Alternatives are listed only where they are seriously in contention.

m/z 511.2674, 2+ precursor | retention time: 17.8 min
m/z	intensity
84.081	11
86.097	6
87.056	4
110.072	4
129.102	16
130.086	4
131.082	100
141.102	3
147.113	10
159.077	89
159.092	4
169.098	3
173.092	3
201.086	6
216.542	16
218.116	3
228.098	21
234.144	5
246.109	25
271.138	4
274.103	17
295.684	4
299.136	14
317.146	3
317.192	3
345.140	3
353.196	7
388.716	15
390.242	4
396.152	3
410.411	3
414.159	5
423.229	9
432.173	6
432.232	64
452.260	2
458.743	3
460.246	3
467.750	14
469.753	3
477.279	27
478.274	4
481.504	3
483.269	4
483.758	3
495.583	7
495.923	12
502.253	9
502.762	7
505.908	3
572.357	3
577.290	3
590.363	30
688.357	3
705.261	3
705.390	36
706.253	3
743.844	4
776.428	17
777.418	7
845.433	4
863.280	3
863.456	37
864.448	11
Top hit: SASADLSRSK - 99%
Formula: C40H72N14O17
Monoisotopic mass: 1020.5200 Da
Precursor error: +0.3 ppm
Protein: Microtubule-associated protein 4 (Map4, P27546)
Position in protein: 826-835
Organism: Mus musculus
Observed mass: 1020.520 Da
Order not fixed by the main ion series: none
Identified fragments: imm(K-NH3) = 84.081, imm(L/I) = 86.097, y1-H2O = 129.102, y1-NH3 = 130.086, a2 = 131.082, y1 = 147.113, b2 = 159.077, a3 = 218.116, b3-H2O = 228.098, y2 = 234.144, b3 = 246.109, int SAD = 274.103, y5++ = 295.684, b4-H2O = 299.136, b4 = 317.146, int ASAD = 345.140, y6++ = 353.196, y7++ = 388.716, y3 = 390.242, b5-H2O = 414.159, y8-H2O++ = 423.229, b5 = 432.173, y8++ = 432.232, y9-H2O++ = 458.743, y4-NH3 = 460.246, y9++ = 467.750, y4 = 477.279, y5-H2O = 572.357, y5 = 590.363, y6-NH3 = 688.357, y6 = 705.390, y7 = 776.428, y8 = 863.456

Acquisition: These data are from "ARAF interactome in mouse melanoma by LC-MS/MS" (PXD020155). The analysed material came from Mus musculus. Experimental condition: strain: NRAS-mutated mouse melanoma cells; material: cultured melanoma cells; medium: HAM F-12 with 10% fetal bovine serum; extract: anti-ARAF immunoprecipitation, on-bead tryptic digest. Enzyme used for proteolysis: trypsin. Run on Q Exactive HF-X, fragmented with HCD.